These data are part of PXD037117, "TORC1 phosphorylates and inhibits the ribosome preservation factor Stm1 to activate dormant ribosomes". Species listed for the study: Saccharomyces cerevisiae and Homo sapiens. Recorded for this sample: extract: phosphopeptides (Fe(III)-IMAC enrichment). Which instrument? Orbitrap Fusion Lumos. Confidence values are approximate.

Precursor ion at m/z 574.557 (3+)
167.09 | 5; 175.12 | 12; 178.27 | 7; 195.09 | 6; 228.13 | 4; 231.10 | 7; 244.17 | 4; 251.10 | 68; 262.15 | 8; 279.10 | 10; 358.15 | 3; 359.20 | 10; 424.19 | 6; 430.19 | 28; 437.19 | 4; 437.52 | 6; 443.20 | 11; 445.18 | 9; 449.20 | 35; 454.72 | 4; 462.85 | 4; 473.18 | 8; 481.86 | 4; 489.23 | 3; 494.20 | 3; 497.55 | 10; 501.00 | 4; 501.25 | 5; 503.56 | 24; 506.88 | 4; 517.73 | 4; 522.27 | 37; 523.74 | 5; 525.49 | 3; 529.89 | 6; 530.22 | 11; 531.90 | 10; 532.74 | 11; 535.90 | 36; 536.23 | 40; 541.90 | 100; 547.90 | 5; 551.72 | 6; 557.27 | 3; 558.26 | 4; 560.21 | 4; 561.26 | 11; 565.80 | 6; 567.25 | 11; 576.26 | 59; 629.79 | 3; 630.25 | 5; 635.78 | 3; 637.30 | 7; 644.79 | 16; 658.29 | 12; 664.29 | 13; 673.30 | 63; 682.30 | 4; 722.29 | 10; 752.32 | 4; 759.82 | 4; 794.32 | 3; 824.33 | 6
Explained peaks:
175.12 y1
262.15 y2
359.20 y3
522.27 y4
637.30 y5
752.32 y6
454.72 y7++
462.85 y11+++
722.29 y12++
481.86 y12+++
279.10 b2
473.18 b4
560.21 b5
489.23 y8-H3PO4++
532.74 y9-H3PO4++
576.26 y10-H3PO4++
644.79 y11-H3PO4++
673.30 y12-H3PO4++
494.20 b9-H3PO4++
551.72 b10-H3PO4++
251.10 a2
445.18 a4
541.90 prec-H3PO4+++
167.09 int(GH-CO)
195.09 int(GH)
358.15 int(YGH)
Best candidate: DYGHSSS[Phospho]RDDYPSR
P(correct): 0.80
Alternatives: DYGHSS[Phospho]SRDDYPSR [0.15]
Positional isomers that this scan does not fully resolve.
Observed mass: 1720.649 Da